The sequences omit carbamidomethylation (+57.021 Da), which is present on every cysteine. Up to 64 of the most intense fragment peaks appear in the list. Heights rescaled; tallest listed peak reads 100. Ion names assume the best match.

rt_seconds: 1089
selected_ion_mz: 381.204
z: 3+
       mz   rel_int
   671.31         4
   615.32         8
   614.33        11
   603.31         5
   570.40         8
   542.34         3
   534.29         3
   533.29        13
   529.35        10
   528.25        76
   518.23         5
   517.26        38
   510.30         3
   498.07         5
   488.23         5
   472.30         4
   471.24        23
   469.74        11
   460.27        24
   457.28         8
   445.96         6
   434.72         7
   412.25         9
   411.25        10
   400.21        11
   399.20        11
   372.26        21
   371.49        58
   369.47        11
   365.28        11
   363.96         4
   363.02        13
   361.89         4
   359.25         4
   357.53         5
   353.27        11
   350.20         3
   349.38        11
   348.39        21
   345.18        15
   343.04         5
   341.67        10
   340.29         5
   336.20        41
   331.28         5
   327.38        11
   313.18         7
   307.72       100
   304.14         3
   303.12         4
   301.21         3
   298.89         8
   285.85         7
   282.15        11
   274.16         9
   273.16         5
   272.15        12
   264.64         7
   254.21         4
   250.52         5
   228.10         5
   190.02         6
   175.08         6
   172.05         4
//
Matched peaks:
307.72: y6^2
528.25: b6
371.49: y8^2
336.20: y7^2
517.26: y5
460.27: y4
471.24: b5
345.18: y3
400.21: b4
399.20: b9^2
614.33: y6
529.35: b6 13C
341.67: b8^2
274.16: y2
434.72: b10^2
313.18: b7^2
264.64: b6^2
175.08: y1
518.23: y5 13C
472.30: b5 13C
671.31: y7
510.30: b6-H2O
301.21: b3
Best hit: KDGVAGPGDAVR (prob. 99%)
Chemical formula: C47H80N16O17
Theoretical neutral mass: 1140.5887 Da
Bonds covered: 9 of 11
Stretches of unproven order: K1-G3

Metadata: organism=Mycobacterium tuberculosis variant bovis BCG. The sample: strain: BCG; material: membrane vesicles; extract: SDS-PAGE in-gel tryptic digest. Protease used: trypsin. Tandem mass spectra were obtained on LTQ Orbitrap Velos Pro. Fragment m/z values are accurate only to about 0.5.